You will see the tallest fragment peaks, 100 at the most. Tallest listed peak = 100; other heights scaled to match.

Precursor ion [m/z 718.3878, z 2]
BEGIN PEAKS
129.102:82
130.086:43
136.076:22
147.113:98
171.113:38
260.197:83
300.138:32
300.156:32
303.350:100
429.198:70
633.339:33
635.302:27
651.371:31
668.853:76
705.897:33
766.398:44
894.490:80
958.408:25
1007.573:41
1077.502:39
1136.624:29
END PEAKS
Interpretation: VAEEIKDEYVLK - 0.99
Molecular formula: C65H106N14O22 | Precursor error: +0.3 ppm | Intensity explained: 79% | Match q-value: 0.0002 | Precursor neutral mass: 1434.761 Da | Stretches of unproven order: E8-Y9
Peak assignments: [(129.102, "y1-H2O"), (130.086, "y1-NH3"), (136.076, "Imm-Y"), (147.113, "y1"), (171.113, "b2"), (260.197, "y2"), (300.156, "b3"), (429.198, "b4"), (633.339, "y10 2+"), (651.371, "y5"), (668.853, "y11 2+"), (766.398, "y6"), (894.490, "y7"), (1007.573, "y8"), (1077.502, "b9"), (1136.624, "y9")]

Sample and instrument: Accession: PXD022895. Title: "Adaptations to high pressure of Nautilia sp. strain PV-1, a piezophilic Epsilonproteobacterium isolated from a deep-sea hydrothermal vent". Species sampled: Nautilia sp. PV-1. Cells lysed in Laemmli buffer with sonication and urea, SDS-PAGE gel bands trypsin-digested, peptides desalted on a precolumn and separated on a 75 µm nano column; label-free spectral counting on Q Exactive HF with nanoelectrospray. Experimental condition: strain: PV-1; material: cells; genome: NZ_CP026530. Enzymatic digestion was performed using trypsin. The spectra were recorded on Q Exactive HF.